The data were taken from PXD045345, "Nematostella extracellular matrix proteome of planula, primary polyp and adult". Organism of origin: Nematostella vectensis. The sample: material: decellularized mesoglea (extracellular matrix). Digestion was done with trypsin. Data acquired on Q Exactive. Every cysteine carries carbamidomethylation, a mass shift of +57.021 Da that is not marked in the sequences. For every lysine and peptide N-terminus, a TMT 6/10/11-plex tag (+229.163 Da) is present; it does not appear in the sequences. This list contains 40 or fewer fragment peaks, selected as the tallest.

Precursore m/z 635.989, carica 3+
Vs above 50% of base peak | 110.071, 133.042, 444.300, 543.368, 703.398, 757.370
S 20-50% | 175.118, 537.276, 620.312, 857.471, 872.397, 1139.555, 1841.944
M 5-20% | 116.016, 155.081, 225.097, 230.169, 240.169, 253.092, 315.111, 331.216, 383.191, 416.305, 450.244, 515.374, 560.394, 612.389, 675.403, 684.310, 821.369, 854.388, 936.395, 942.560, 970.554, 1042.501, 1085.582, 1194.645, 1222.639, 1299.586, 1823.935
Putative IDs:
1) TLVCPGIDHM[Oxidation]SQFR, probability 99%
PTMs: oxidation on M10
Calculated monoisotopic mass: 1904.9440 Da
Matched intensity: 92%
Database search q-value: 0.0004
Taxon: Nematostella vectensis
Peaks accounted for: 110.071 = immonium H, 133.042 = immonium C(cam), 155.081 = int PG, 175.118 = y1, 225.097 = int DH-CO, 230.169 = cleaved tag, 253.092 = int DH, 315.111 = int CPG, 331.216 = b1, 383.191 = int PGID, 416.305 = a2, 444.300 = b2, 450.244 = y3, 515.374 = a3, 537.276 = y4, 543.368 = b3, 620.312 = y5-CH4SO, 675.403 = a4, 684.310 = y5, 703.398 = b4, 757.370 = y6-CH4SO, 821.369 = y6, 857.471 = b6, 872.397 = y7-CH4SO, 936.395 = y7, 942.560 = a7, 970.554 = b7, 1042.501 = y9-CH4SO, 1085.582 = b8, 1139.555 = y10-CH4SO, 1194.645 = a9, 1222.639 = b9, 1299.586 = y11-CH4SO